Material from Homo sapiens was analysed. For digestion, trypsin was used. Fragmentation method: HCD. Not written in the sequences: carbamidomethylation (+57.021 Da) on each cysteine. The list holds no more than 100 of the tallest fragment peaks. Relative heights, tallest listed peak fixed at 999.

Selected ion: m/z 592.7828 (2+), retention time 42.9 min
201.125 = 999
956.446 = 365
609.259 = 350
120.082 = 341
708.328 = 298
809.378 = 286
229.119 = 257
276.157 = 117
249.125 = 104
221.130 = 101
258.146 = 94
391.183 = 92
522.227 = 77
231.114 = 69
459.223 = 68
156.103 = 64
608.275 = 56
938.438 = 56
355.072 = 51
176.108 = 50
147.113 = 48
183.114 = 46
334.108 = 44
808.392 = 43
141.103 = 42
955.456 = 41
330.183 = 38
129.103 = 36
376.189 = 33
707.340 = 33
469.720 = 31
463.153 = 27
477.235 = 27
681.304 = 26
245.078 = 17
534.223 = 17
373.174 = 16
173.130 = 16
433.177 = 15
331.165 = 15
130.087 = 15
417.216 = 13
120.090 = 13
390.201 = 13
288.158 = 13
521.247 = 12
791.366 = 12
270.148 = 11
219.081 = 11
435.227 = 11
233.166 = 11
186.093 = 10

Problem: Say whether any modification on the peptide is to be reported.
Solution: Yes. What should be reported: deamidation on N8.

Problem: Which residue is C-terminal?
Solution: Lysine (K).

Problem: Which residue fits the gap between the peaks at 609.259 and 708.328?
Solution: A residue mass of 99.068, that of valine (V), matches the observed gap of 99.069.

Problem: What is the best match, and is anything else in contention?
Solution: DIFTVSMN[Deamidated]EK
P(correct): 99%
Competing matches: n/a

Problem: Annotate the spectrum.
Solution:
| m/z | ion |
|---|---|
| 120.082 | immonium F |
| 129.103 | y1-H2O |
| 130.087 | y1-NH3 |
| 147.113 | y1 |
| 201.125 | a2 |
| 219.081 | internal SM |
| 221.130 | internal FT-CO |
| 229.119 | b2 |
| 231.114 | internal FT-H2O |
| 245.078 | internal N[Deamidated]E |
| 249.125 | internal FT |
| 258.146 | y2-H2O |
| 270.148 | internal TVS-H2O |
| 276.157 | y2 |
| 288.158 | internal TVS |
| 334.108 | internal SMN[Deamidated] |
| 373.174 | y3-H2O |
| 376.189 | b3 |
| 391.183 | y3 |
| 433.177 | internal VSMN[Deamidated] |
| 435.227 | internal FTVS |
| 459.223 | b4-H2O |
| 463.153 | internal SMN[Deamidated]E |
| 469.720 | y8-H2O++ |
| 477.235 | b4 |
| 522.227 | y4 |
| 609.259 | y5 |
| 708.328 | y6 |
| 791.366 | y7-H2O |
| 809.378 | y7 |
| 938.438 | y8-H2O |
| 956.446 | y8 |

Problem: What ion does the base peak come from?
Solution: What appears at m/z 201.125 is a2, namely the first 2 residues (DI), charge 1+, minus CO.